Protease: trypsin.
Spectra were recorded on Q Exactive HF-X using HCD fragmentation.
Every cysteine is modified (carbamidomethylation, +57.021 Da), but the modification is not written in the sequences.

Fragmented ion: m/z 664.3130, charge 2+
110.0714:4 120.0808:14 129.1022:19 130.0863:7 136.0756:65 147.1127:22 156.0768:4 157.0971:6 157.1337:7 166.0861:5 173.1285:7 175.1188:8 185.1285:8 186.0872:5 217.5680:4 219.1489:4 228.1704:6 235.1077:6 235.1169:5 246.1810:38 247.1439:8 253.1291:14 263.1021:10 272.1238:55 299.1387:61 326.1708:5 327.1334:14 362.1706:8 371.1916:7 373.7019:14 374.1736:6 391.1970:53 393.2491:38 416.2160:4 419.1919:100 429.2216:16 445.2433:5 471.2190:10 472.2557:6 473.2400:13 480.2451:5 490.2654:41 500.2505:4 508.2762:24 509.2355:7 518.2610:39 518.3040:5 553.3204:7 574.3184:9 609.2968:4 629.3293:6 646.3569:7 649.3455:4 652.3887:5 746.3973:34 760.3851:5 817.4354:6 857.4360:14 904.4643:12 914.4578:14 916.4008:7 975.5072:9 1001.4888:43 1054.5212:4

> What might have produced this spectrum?
YYSGPGEAQEVK, 0.99

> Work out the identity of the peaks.
129.1022 y1-H2O, 130.0863 y1-NH3, 136.0756 Imm-Y, 147.1127 y1, 228.1704 y2-H2O, 246.1810 y2, 299.1387 a2, 327.1334 b2, 429.2216 y8 2+, 574.3184 y5, 760.3851 y7, 857.4360 y8, 914.4578 y9, 1001.4888 y10

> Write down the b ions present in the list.
b2.

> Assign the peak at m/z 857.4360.
The signal at m/z 857.4360 is annotated y8: the last 8 residues (PGEAQEVK), charge 1+.

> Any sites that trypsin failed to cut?
Missed sites: 0.

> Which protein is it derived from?
Cytochrome c oxidase subunit 6, mitochondrial (COX6, A0A0F7SWQ9), residues 148 to 159.